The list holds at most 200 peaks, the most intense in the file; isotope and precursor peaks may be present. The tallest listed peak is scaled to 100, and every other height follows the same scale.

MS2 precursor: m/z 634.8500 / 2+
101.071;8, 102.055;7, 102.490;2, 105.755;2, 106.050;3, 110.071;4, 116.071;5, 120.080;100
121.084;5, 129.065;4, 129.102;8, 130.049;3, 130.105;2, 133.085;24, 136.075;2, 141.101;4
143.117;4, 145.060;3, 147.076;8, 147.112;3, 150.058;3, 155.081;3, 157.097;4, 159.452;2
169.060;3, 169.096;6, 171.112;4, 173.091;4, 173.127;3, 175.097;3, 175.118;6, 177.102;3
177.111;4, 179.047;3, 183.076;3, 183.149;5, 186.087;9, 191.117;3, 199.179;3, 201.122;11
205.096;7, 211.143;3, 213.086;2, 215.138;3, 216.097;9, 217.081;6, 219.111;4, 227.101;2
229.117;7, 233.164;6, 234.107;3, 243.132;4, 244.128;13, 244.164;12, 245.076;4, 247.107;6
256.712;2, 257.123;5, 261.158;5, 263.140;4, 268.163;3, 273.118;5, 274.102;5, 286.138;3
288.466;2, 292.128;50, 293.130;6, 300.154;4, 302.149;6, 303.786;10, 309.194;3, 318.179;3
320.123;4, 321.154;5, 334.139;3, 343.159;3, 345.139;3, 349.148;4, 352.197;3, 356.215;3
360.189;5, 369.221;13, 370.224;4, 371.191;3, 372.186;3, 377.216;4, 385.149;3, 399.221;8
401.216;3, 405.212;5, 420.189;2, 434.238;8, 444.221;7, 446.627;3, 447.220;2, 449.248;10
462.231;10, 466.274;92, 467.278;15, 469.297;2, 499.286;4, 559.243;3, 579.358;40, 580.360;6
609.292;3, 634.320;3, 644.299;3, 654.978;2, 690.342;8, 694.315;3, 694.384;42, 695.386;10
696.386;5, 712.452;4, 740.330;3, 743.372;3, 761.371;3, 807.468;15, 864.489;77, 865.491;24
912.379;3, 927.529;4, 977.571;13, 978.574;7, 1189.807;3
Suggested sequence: SGFLGIDIPPPR
Estimated probability: 99%
PTMs: none; Molecular formula: C59H93N15O16; Intensity explained: 65%; Bonds covered: 9 of 11; Protein match: Lysosomal aspartic protease-like (LOC116286470, A0A6P8H8V3); Location: 348-359; Measured neutral mass: 1267.685 Da; Termini: one end was not made by the enzyme; Order not fixed by the main ion series: S1-G2
Fragment assignments:
120.080,F immonium
121.084,F immonium isotope
143.117,internal LG-28
145.060,b2
171.112,internal LG
175.118,y1
177.102,internal GF-28
183.149,internal IP-28
201.122,internal ID-28
205.096,internal GF
211.143,internal IP
229.117,internal ID
233.164,internal FL-28
261.158,internal FL
286.138,internal GID
292.128,b3
293.130,b3 isotope
318.179,internal GFL
352.197,y3-17
369.221,y3
370.224,y3 isotope
377.216,a4
399.221,internal LGID
405.212,b4
434.238,a5
444.221,b5-18
449.248,y4-17
462.231,b5
466.274,y4
467.278,y4 isotope
579.358,y5
580.360,y5 isotope
690.342,b7
694.384,y6
695.386,y6 isotope
696.386,y6 2nd isotope
807.468,y7
864.489,y8
865.491,y8 isotope
977.571,y9
978.574,y9 isotope

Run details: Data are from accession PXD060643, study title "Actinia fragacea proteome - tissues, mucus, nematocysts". Sample organism: Actinia fragacea. Sample conditions: extract: SDT buffer protein extract, trypsin digest. Digestion of the proteins employed trypsin. Instrument: Q Exactive HF (fragmentation by HCD).